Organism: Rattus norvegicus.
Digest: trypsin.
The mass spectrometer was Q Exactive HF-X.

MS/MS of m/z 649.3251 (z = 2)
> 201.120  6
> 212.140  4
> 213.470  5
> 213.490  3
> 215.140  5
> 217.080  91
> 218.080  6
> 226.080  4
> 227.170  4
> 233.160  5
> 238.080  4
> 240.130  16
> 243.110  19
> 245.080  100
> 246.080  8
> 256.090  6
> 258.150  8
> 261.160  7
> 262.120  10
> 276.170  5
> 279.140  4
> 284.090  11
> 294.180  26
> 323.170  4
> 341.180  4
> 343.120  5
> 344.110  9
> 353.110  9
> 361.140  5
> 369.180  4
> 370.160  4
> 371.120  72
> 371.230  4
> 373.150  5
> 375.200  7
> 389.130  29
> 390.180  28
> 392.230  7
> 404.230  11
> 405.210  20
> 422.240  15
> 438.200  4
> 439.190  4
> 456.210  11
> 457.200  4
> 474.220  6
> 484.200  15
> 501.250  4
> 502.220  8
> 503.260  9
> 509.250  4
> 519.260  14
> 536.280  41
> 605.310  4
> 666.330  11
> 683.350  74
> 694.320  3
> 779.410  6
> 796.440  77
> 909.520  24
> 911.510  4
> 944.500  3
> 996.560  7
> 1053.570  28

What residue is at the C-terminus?
K = lysine.

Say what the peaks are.
mz,ion
217.080,a2
243.110,int. NQ
245.080,b2
261.160,int. IF
262.120,int. FN
276.170,y2-H2O
284.090,b3-H2O
294.180,y2
371.120,b4-H2O
371.230,int. GSII
375.200,int. IFN
389.130,b4
390.180,int. FNQ
404.230,y3-H2O
405.210,y3-NH3
422.240,y3
474.220,a5
484.200,b5-H2O
502.220,b5
503.260,int. IFNQ
519.260,y4-NH3
536.280,y4
666.330,y5-NH3
683.350,y5
779.410,y6-NH3
796.440,y6
909.520,y7
996.560,y8
1053.570,y9

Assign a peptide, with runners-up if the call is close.
DEGSIIFNQFK (0.99)

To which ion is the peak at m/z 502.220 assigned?
m/z 502.220, ion b5, the first 5 residues (DEGSI), charge 1+.

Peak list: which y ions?
y2, y3, y4, y5, y6, y7, y8 and y9.

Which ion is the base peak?
The signal at m/z 245.080 is annotated b2: the first 2 residues (DE), charge 1+.